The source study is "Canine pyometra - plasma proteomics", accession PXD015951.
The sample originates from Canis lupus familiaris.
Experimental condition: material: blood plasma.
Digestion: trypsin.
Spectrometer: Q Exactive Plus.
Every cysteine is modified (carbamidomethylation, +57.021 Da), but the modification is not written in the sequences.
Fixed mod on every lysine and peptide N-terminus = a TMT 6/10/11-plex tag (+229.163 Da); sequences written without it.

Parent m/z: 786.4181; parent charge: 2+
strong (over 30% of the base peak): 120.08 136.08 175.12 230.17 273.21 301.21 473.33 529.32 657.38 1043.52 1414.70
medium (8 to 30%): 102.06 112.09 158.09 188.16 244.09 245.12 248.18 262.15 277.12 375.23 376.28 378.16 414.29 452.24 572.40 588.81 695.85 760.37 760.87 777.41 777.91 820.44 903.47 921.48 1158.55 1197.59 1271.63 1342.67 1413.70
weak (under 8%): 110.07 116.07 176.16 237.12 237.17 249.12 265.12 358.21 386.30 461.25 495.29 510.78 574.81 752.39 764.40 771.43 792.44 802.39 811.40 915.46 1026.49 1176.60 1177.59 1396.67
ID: AIDQYTFELSR
Assignment confidence: firm
Modifications: only the fixed ones
Molecular formula: C68[13C]4H111N16[15N]O22
Explained intensity: 67%
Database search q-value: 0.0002
Protein match: Vitamin D-binding protein (GC, A0A8P0TJY2)
Location: 359-369
Peak labels: 102.06 -> imm(E), 112.09 -> imm(R-NH3), 120.08 -> imm(F), 136.08 -> imm(Y), 158.09 -> y1-NH3, 175.12 -> y1, 230.17 -> cleaved tag, 237.12 -> int(YT-CO), 244.09 -> int(DQ), 245.12 -> y2-NH3, 249.12 -> int(TF), 262.15 -> y2, 265.12 -> int(YT), 273.21 -> a1, 277.12 -> int(FE), 301.21 -> b1, 358.21 -> y3-NH3, 375.23 -> y3, 378.16 -> int(TFE), 386.30 -> a2, 414.29 -> b2, 529.32 -> b3, 657.38 -> b4, 752.39 -> y6, 777.41 -> p-H2O++, 777.91 -> p-NH3++, 792.44 -> a5, 820.44 -> b5, 903.47 -> b6-H2O, 915.46 -> y7, 921.48 -> b6, 1026.49 -> y8-NH3, 1043.52 -> y8, 1158.55 -> y9, 1197.59 -> b8, 1271.63 -> y10